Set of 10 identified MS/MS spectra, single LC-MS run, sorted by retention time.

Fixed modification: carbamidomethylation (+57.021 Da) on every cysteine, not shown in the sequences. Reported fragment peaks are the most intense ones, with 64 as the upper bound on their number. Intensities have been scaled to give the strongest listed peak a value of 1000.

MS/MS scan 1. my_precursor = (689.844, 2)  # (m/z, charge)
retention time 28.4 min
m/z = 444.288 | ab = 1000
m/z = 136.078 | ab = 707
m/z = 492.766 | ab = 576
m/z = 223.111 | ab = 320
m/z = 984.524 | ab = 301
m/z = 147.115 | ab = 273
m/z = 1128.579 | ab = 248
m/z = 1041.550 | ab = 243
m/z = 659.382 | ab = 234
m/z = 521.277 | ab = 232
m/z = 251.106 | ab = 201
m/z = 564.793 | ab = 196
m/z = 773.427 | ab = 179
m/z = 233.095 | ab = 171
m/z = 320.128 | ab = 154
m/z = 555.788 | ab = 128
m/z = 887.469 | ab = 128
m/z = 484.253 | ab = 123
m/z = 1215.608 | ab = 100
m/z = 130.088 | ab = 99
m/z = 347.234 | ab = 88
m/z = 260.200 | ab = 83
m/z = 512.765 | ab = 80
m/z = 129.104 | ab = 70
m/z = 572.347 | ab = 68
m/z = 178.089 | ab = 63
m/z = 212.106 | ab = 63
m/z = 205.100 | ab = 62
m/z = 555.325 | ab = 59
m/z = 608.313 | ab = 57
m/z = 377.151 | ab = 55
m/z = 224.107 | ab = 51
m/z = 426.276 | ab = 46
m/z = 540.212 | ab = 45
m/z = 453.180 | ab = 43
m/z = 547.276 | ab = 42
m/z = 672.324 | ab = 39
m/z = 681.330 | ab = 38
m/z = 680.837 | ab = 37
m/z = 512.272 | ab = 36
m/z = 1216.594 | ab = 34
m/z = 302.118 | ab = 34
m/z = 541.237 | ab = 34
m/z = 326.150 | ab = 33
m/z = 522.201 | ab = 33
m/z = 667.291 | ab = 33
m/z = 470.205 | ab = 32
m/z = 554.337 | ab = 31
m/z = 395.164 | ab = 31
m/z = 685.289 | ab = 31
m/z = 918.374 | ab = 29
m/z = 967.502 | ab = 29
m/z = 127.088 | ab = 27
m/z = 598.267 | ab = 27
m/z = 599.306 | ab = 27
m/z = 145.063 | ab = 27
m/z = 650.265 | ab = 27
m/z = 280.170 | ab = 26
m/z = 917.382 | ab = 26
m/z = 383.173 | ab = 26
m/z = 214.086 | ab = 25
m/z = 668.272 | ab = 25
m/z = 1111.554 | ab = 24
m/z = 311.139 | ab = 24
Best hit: YSSGPNNSQPSIK
Certainty: high
Ion assignments:
y1-H2O 129.104
y1-NH3 130.088
imm Y 136.078
internal-SG 145.063
y1 147.115
internal-PN 212.106
a2 223.111
b2-H2O 233.095
b2 251.106
y2 260.200
b3-H2O 320.128
internal-PNN 326.150
y3 347.234
b4-H2O 377.151
internal-GPNN 383.173
b4 395.164
y4-H2O 426.276
y4 444.288
y9-NH3^2 484.253
y9^2 492.766
y10-H2O^2 512.272
y10-NH3^2 512.765
y10^2 521.277
y5-H2O 554.337
y5-NH3 555.325
y11-H2O^2 555.788
y11^2 564.793
y5 572.347
y12-H2O^2 599.306
y12^2 608.313
y6 659.382
precursor-H2O^2 680.837
precursor-NH3^2 681.330
y7 773.427
y8 887.469
b9-H2O 917.382
b9-NH3 918.374
y9-NH3 967.502
y9 984.524
y10 1041.550
y11-NH3 1111.554
y11 1128.579
y12 1215.608

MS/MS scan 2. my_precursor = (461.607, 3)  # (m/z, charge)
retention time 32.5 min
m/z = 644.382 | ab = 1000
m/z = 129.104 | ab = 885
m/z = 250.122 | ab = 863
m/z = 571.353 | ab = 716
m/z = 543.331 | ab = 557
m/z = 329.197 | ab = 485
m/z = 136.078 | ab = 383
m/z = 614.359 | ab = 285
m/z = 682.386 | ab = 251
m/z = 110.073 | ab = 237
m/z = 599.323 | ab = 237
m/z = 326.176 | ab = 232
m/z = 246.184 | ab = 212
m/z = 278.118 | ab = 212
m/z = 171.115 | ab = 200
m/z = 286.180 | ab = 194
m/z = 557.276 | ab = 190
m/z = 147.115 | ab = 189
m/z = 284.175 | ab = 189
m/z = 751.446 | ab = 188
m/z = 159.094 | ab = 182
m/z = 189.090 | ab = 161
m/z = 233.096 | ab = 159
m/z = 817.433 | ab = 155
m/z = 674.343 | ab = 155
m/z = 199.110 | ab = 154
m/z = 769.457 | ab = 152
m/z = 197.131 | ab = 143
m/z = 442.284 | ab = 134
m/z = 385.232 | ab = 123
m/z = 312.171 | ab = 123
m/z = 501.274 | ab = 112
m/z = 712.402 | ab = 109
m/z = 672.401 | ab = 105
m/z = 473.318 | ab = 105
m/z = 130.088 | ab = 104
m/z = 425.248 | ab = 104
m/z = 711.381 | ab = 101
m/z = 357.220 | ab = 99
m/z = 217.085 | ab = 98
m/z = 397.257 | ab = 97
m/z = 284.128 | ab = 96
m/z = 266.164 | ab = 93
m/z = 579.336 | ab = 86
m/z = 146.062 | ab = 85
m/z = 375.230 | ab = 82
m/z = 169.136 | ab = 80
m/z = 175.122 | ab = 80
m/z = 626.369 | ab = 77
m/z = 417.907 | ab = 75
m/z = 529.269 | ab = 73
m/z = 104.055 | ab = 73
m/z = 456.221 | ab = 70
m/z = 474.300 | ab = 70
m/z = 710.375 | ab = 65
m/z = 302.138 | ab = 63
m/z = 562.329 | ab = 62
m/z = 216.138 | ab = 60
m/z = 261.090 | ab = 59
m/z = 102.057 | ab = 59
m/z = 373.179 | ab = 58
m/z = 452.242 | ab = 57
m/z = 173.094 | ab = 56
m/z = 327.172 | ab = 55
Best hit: IKETAAPTPVEVK
Certainty: high
Ion assignments:
imm E 102.057
y1-H2O 129.104
y1-NH3 130.088
y1 147.115
y2 246.184
internal-ETA-H2O 284.128
y5^2 286.180
internal-ETA 302.138
internal-PVE 326.176
y3-H2O 357.220
internal-ETAA 373.179
y3 375.230
y7^2 385.232
internal-PVEV 425.248
y4 474.300
y5 571.353
b6 614.359
y6 672.401
y7-H2O 751.446
y7 769.457
Further peaks fit a co-eluting peptide: NYTTIPGR (2+), giving y1 175.122, b2 278.118, y3 329.197, y4 442.284, y5 543.331, y6 644.382

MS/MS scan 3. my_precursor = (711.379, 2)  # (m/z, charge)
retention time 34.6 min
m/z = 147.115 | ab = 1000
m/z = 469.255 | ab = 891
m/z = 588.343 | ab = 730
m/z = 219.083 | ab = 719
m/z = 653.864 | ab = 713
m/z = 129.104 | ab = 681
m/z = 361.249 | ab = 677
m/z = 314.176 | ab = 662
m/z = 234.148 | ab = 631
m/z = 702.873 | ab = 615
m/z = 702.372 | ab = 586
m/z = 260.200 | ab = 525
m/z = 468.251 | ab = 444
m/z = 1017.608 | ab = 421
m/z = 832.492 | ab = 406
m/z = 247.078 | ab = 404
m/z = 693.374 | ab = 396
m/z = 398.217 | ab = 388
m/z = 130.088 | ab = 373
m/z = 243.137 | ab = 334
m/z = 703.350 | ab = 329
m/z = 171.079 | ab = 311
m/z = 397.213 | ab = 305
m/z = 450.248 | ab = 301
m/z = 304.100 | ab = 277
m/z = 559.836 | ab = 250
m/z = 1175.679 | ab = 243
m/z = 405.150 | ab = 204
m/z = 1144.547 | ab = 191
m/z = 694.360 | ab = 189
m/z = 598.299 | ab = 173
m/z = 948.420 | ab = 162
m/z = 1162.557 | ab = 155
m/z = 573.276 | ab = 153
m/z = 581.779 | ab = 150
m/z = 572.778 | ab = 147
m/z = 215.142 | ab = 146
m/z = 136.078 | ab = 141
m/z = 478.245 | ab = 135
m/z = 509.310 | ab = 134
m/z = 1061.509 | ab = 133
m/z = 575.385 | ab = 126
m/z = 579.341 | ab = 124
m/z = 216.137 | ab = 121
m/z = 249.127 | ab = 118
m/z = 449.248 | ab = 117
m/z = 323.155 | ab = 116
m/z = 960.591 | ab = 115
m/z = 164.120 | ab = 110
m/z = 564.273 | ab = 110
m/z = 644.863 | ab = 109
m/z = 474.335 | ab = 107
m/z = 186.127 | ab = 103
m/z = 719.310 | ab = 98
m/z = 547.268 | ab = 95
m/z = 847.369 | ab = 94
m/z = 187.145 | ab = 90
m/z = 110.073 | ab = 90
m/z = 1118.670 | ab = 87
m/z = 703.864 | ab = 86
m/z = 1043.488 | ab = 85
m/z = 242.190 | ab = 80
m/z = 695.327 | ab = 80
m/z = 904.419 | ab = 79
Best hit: DMGTGKEQTITIK
Certainty: high
Ion assignments:
y1-H2O 129.104
y1-NH3 130.088
y1 147.115
internal-GK 186.127
internal-TI-CO 187.145
internal-TI 215.142
a2 219.083
y2-H2O 242.190
b2 247.078
y2 260.200
b3 304.100
y3 361.249
b4 405.150
y4 474.335
y9^2 509.310
y10^2 559.836
b11-H2O^2 572.778
b11-H2O^2 M+1 573.276
y5 575.385
y11-H2O^2 579.341
b11^2 581.779
y11^2 588.343
y12-H2O^2 644.863
y12^2 653.864
precursor-H2O^2 702.372
precursor-H2O^2 M+1 702.873
b7 719.310
y7 832.492
b8 847.369
b9 948.420
y8 960.591
y9 1017.608
b10-H2O 1043.488
b10 1061.509
b11-H2O 1144.547
b11 1162.557
y11 1175.679

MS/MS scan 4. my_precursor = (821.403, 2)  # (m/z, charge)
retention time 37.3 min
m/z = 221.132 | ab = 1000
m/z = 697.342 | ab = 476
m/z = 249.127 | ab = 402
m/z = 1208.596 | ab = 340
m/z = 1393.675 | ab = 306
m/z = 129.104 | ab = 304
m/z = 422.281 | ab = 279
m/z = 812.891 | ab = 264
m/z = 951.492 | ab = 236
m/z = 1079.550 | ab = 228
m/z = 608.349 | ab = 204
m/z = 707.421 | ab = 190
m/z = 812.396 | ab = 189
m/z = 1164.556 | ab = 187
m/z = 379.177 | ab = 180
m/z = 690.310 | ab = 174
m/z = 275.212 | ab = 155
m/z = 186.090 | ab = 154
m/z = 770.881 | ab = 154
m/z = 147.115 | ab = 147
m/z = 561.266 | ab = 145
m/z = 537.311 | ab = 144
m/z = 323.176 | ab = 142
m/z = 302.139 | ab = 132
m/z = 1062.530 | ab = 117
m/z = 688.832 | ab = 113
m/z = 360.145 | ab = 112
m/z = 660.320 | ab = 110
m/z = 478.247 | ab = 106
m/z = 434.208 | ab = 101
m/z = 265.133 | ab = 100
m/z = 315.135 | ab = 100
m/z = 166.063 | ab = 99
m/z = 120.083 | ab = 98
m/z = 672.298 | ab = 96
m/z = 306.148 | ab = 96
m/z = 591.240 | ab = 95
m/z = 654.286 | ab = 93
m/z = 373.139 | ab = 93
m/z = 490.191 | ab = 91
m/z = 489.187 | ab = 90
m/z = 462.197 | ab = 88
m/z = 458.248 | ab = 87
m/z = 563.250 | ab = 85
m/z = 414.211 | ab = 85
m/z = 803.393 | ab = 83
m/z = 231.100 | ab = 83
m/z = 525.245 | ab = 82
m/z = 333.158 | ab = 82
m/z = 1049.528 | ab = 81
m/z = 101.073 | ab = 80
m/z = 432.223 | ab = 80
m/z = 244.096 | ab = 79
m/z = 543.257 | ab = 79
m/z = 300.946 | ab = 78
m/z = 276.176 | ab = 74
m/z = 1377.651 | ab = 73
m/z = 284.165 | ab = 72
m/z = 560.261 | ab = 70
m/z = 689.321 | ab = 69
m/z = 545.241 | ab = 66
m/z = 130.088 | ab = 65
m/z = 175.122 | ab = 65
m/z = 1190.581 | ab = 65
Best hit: TFGQEQEDVADFKK
Certainty: high
Ion assignments:
imm Q 101.073
imm F 120.083
y1-H2O 129.104
y1-NH3 130.088
y1 147.115
internal-GQ 186.090
a2 221.132
b2 249.127
y2 275.212
internal-FK 276.176
b3 306.148
internal-GQE 315.135
internal-FGQ 333.158
internal-QED 373.139
y3 422.281
b4 434.208
y4 537.311
b5-H2O 545.241
b5 563.250
y5 608.349
y11-NH3^2 660.320
y12-NH3^2 688.832
y12^2 697.342
y6 707.421
y13^2 770.881
precursor-H2O^2 812.396
precursor-NH3^2 812.891
y8 951.492
y9-NH3 1062.530
y9 1079.550
y10-H2O 1190.581
y10 1208.596
y12 1393.675

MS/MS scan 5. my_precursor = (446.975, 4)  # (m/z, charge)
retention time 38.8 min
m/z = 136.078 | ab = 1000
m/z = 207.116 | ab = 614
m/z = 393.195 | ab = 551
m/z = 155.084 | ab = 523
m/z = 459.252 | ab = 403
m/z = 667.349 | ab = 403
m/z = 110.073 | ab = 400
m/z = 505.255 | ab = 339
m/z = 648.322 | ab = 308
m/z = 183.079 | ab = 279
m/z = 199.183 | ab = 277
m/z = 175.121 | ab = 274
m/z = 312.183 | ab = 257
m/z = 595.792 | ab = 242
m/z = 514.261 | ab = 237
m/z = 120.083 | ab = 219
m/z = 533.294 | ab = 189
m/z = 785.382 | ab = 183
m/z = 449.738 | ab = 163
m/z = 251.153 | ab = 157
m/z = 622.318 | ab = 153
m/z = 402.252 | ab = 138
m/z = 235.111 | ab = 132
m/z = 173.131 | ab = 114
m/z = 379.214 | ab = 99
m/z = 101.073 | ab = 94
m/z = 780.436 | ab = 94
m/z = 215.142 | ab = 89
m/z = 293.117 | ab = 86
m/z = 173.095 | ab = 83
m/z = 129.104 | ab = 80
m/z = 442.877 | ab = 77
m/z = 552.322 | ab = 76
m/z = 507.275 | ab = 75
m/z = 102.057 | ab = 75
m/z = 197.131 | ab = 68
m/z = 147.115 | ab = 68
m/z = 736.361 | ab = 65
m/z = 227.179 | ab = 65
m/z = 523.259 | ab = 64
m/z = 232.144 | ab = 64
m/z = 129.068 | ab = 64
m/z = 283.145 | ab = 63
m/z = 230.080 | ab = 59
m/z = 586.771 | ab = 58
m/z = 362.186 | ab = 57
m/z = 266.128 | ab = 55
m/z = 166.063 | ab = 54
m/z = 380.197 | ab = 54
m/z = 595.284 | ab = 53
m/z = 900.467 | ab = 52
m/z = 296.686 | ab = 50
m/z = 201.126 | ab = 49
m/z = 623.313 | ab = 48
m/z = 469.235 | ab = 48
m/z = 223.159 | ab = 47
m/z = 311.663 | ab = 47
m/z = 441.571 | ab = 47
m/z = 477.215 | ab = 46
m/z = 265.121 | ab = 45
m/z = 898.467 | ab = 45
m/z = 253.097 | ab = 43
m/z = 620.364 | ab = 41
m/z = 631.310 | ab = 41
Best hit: EAGALHQLNDNYFHR
Certainty: fairly high
Ion assignments:
imm Q 101.073
a1 102.057
imm H 110.073
imm F 120.083
imm Y 136.078
a2 173.095
y1 175.121
b2-H2O 183.079
y4^2 311.663
y2 312.183
internal-LHQ 379.214
y3 459.252
y9-NH3^2 595.284
y4 622.318
y5 736.361

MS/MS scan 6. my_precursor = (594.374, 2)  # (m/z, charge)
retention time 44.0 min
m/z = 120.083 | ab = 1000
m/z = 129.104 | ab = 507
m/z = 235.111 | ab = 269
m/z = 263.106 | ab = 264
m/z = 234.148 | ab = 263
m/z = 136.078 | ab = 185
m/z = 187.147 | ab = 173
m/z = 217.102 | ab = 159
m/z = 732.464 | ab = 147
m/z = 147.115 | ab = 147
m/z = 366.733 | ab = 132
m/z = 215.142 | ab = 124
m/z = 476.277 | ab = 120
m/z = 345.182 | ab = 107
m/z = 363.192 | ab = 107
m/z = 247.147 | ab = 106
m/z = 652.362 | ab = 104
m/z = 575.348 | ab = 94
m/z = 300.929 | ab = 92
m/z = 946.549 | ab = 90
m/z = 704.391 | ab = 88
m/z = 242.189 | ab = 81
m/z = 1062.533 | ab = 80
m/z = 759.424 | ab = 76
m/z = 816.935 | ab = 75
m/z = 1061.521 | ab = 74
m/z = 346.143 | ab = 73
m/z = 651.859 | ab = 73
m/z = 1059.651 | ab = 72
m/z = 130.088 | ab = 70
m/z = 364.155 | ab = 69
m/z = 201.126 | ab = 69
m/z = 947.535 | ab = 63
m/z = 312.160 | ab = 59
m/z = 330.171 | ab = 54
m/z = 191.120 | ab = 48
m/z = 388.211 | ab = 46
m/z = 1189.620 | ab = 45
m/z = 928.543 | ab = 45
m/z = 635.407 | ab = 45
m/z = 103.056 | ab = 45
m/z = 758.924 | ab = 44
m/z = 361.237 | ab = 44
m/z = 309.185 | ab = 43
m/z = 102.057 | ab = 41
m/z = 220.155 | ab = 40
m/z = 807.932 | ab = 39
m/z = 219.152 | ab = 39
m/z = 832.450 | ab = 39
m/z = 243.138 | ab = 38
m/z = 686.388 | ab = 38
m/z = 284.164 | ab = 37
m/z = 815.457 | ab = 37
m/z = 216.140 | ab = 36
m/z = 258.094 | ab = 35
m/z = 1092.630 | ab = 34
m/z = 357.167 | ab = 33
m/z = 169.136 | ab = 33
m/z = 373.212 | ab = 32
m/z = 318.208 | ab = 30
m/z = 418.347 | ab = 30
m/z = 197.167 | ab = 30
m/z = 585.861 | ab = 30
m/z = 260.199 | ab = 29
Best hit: KLETTLELIK
Certainty: fairly high
Ion assignments:
imm E 102.057
y1-H2O 129.104
y1-NH3 130.088
y1 147.115
b2 242.189
y2 260.199
precursor-NH3^2 585.861
b7 815.457
b8 928.543
y8 946.549
y9 1059.651
Further peaks fit a co-eluting peptide: FDTILKDNGAEVIESK (3+), giving y2 234.148, b2 263.106, y3 363.192, b3 364.155, y4 476.277, y5 575.348, y6 704.391, y8 832.450, y10 1061.521, y11 1189.620

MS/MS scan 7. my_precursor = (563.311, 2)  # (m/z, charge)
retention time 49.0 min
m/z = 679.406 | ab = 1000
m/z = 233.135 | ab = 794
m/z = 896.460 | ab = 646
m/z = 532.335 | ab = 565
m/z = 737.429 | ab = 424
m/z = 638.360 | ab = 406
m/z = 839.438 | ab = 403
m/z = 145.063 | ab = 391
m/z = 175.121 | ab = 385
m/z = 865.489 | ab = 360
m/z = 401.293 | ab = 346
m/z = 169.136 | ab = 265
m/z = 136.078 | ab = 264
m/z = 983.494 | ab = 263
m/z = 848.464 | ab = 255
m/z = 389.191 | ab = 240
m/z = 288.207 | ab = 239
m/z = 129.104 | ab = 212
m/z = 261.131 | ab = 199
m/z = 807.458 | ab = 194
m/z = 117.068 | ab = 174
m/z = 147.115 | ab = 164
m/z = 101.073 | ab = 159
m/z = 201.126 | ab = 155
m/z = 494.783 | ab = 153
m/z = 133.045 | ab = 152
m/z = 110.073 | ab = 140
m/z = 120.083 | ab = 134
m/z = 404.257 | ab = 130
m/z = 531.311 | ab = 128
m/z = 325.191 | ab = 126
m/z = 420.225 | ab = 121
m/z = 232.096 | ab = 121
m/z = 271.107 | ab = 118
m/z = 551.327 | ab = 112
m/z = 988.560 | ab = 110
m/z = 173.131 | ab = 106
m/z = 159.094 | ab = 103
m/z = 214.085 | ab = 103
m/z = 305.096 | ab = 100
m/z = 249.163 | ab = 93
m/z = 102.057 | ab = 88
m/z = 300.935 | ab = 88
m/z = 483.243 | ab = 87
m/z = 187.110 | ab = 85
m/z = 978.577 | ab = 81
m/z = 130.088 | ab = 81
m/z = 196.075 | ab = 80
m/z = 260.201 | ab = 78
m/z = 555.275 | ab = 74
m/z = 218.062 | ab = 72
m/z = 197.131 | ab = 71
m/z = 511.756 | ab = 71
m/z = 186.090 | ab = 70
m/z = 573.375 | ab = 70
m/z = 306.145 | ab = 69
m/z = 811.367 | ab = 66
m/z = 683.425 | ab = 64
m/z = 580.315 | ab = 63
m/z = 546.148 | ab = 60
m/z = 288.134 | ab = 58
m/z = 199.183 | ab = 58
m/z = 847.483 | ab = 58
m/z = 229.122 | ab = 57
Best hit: M[Oxidation]LQVSFGSLK
Certainty: high
Ion assignments:
imm Q 101.073
imm F 120.083
y1-H2O 129.104
y1-NH3 130.088
y1 147.115
b2-CH4SO 197.131
a2 233.135
y2 260.201
b2 261.131
b3-CH4SO 325.191
b3 389.191
y4 404.257
precursor-CH4SO^2 531.311
y5 551.327
y6 638.360
y7 737.429
y8-H2O 847.483
y8-NH3 848.464
y8 865.489
y9 978.577
Further peaks fit a co-eluting peptide: SGSGCFMLIR (2+), giving b2 145.063, y1 175.121, b3 232.096, y2 288.207, y3 401.293, y4 532.335, y5 679.406, y6 839.438, y7 896.460, y8 983.494

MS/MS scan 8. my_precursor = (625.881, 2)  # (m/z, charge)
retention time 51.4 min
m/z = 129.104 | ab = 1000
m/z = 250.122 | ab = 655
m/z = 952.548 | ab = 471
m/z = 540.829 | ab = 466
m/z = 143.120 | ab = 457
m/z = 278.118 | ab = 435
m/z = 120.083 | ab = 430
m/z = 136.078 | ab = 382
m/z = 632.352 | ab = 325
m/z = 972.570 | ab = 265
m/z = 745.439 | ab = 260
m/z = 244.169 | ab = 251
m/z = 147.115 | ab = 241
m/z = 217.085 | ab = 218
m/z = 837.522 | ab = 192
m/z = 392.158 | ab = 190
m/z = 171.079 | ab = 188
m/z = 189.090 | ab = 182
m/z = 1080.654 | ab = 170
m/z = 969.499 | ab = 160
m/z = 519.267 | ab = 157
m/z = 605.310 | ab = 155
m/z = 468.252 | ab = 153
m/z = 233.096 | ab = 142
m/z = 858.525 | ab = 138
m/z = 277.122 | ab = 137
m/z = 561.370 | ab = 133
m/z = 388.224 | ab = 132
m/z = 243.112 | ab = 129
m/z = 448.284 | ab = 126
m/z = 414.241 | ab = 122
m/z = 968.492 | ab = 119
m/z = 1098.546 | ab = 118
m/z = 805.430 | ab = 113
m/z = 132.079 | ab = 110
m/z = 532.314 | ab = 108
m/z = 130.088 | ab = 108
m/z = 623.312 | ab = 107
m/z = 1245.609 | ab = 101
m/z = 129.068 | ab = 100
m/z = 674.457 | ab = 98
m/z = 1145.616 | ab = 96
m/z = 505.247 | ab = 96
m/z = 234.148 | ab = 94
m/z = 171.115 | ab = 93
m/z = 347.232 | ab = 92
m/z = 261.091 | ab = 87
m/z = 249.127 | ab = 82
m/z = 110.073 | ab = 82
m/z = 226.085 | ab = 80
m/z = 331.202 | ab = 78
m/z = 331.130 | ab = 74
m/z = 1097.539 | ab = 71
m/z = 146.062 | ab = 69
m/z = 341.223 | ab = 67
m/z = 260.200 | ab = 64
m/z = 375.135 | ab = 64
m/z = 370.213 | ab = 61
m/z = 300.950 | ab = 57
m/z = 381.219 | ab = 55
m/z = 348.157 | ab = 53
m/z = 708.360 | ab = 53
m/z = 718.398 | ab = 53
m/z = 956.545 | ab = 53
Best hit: GIKDYILTSLK
Certainty: high
Ion assignments:
y1-H2O 129.104
y1-NH3 130.088
imm Y 136.078
a2 143.120
y1 147.115
b2 171.115
y2 260.200
y3 347.232
b4 414.241
y4 448.284
y9-NH3^2 532.314
y9^2 540.829
y5 561.370
y6 674.457
y7 837.522
y8 952.548
y9 1080.654
Further peaks fit a co-eluting peptide: TDNQGLFEYSLHSFSK (3+), giving b2 217.085, y2 234.148, b3 331.130, y3 381.219, y4 468.252, y5 605.310, y6 718.398, y7 805.430, y8 968.492, y9 1097.539

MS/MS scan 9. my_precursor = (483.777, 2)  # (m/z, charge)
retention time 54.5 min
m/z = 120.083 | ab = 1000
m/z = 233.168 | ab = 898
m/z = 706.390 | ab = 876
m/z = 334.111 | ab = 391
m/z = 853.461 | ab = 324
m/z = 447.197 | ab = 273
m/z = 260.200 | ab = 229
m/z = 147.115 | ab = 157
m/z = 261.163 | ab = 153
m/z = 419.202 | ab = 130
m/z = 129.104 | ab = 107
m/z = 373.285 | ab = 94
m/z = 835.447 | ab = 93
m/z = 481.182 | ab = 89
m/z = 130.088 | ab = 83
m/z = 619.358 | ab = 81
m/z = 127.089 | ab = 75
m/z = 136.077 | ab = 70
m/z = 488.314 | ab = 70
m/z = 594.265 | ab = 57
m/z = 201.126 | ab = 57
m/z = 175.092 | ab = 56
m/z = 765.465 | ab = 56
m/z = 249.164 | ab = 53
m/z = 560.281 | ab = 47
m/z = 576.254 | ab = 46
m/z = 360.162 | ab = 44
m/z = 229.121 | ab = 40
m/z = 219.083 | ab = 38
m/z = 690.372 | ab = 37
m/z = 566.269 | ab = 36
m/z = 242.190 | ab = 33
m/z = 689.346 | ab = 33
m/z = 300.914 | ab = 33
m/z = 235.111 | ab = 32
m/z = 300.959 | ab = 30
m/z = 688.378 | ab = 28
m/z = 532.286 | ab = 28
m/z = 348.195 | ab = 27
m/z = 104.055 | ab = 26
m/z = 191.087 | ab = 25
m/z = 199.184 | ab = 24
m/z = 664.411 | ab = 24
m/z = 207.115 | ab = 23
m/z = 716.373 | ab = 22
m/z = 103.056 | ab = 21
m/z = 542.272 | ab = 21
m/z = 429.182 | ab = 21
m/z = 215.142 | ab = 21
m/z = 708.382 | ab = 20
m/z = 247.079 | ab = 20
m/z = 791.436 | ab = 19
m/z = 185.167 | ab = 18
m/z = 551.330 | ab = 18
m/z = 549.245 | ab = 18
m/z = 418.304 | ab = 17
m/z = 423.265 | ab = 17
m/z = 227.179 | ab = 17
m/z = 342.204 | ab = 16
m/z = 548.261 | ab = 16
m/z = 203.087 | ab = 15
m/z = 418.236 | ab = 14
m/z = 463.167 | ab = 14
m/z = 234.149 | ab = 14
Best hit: LFSMDIIK
Certainty: high
Ion assignments:
imm M 104.055
imm F 120.083
y1-H2O 129.104
y1-NH3 130.088
y1 147.115
internal-SM-CO 191.087
internal-II-CO 199.184
internal-DI-CO 201.126
internal-FS-CO 207.115
internal-SM 219.083
internal-II 227.179
internal-DI 229.121
a2 233.168
internal-FS 235.111
y2-H2O 242.190
internal-MD 247.079
y2 260.200
b2 261.163
internal-SMD 334.111
internal-DII 342.204
b3 348.195
internal-MDI 360.162
y3 373.285
internal-SMDI 447.197
internal-FSMD 481.182
y4 488.314
a5 566.269
b5-H2O 576.254
b5 594.265
y5 619.358
y6-H2O 688.378
b6-H2O 689.346
y6 706.390
y7-H2O 835.447
y7 853.461

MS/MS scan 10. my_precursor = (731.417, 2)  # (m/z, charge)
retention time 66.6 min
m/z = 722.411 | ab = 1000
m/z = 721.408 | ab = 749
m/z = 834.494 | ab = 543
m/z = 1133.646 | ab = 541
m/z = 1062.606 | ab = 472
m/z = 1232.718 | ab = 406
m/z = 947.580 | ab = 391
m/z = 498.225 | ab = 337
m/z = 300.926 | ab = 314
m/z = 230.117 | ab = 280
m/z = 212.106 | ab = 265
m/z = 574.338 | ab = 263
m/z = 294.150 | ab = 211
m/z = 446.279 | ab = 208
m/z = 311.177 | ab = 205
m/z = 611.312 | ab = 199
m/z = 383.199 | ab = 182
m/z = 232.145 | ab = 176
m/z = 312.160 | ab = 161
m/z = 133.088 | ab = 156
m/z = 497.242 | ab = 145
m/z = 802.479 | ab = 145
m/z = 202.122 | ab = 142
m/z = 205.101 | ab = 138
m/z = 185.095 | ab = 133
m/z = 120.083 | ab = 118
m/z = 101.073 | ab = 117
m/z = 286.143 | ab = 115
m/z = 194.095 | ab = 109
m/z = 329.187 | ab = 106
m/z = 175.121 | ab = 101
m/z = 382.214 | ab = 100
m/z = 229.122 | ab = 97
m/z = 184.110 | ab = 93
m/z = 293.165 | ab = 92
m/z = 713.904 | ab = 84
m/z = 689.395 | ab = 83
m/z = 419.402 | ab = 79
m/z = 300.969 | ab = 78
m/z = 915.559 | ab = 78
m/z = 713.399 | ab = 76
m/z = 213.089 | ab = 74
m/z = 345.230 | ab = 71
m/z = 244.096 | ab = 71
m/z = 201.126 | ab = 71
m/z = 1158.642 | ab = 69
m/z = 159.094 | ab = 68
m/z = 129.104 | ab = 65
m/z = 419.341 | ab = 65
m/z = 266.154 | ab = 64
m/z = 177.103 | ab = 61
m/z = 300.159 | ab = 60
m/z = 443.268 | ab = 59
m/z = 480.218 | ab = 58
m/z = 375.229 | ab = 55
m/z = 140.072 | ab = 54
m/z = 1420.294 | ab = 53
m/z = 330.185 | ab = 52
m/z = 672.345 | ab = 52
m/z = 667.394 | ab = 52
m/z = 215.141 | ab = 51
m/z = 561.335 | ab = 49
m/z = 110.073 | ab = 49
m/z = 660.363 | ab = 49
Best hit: QTVADLLFQTLGR
Certainty: high
Ion assignments:
a1 101.073
imm F 120.083
y1 175.121
internal-TV 201.126
a2 202.122
b2-H2O 212.106
b2-NH3 213.089
internal-TL 215.141
internal-DL 229.122
b2 230.117
y2 232.145
internal-VAD 286.143
internal-ADL 300.159
b3-H2O 311.177
b3-NH3 312.160
b3 329.187
y3 345.230
b4-H2O 382.214
b4-NH3 383.199
y4 446.279
b5-H2O 497.242
b5-NH3 498.225
y5 574.338
b6-NH3 611.312
y6 721.408
precursor-H2O^2 722.411
y7 834.494
y8 947.580
y9 1062.606
y10 1133.646
y11 1232.718

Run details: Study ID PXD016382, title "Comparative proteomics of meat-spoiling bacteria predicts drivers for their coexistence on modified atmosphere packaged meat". Sample details: material: bacterial cells; medium: meat simulation medium; time: exponential growth phase. The protease used was trypsin. Acquisition: HCD on Q Exactive HF-X.